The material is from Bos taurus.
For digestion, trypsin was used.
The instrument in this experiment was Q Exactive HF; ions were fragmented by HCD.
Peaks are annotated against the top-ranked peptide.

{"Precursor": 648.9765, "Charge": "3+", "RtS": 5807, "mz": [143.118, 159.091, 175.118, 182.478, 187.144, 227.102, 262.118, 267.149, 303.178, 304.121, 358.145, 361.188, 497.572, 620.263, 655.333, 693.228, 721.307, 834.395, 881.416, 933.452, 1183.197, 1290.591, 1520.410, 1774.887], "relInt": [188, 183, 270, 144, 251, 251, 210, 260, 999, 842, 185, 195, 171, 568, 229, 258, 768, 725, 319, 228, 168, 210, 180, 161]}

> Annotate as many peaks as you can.
ion	m/z
y1	175.118
int(PE)	227.102
int(FGG)	262.118
a2	267.149
y2	303.178
int(GGFV)	361.188
y5	620.263
b6	655.333
y6	721.307
y7	834.395
b8	881.416
y8	933.452
y11	1290.591

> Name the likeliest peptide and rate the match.
FFGGFVPEMVLTSDDQR [99%]

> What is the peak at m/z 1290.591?
The annotation at m/z 1290.591 is y11, which stands for the last 11 residues (PEMVLTSDDQR), charge 1+.

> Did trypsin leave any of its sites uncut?
None were missed.

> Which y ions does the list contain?
y1, y2, y5, y6, y7, y8 and y11.